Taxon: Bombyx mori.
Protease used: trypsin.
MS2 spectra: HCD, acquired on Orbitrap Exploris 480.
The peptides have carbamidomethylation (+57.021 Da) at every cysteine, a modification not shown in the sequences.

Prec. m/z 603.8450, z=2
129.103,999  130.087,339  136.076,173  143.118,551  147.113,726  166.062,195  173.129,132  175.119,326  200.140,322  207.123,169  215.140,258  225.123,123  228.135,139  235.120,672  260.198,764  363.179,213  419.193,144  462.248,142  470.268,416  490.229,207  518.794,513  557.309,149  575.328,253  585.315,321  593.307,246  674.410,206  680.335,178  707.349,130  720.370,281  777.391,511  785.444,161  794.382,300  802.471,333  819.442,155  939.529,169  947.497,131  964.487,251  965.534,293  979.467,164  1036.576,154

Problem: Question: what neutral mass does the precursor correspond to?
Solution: Mass (neutral) 1205.675 Da, computed as (m/z − 1.00728) × 2.

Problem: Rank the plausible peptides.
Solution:
#1 GIPHQVSLDIK, probability 0.99

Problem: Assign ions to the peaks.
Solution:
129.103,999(y1-H2O)  130.087,339(y1-NH3)  136.076,173(unassigned)  143.118,551(a2)  147.113,726(y1)  166.062,195(unassigned)  173.129,132(unassigned)  175.119,326(unassigned)  200.140,322(unassigned)  207.123,169(unassigned)  215.140,258(unassigned)  225.123,123(unassigned)  228.135,139(unassigned)  235.120,672(unassigned)  260.198,764(y2)  363.179,213(internal PHQ)  419.193,144(unassigned)  462.248,142(internal PHQV)  470.268,416(y8(2+))  490.229,207(unassigned)  518.794,513(y9(2+))  557.309,149(unassigned)  575.328,253(unassigned)  585.315,321(unassigned)  593.307,246(unassigned)  674.410,206(y6)  680.335,178(unassigned)  707.349,130(unassigned)  720.370,281(unassigned)  777.391,511(unassigned)  785.444,161(y7-NH3)  794.382,300(unassigned)  802.471,333(y7)  819.442,155(unassigned)  939.529,169(y8)  947.497,131(b9)  964.487,251(unassigned)  965.534,293(unassigned)  979.467,164(unassigned)  1036.576,154(y9)
Probably mixed in: ELGLSNPTGYR (2+), giving y1 at 175.119 | y5 at 593.307 | y6 at 707.349 | y7 at 794.382 | y9 at 964.487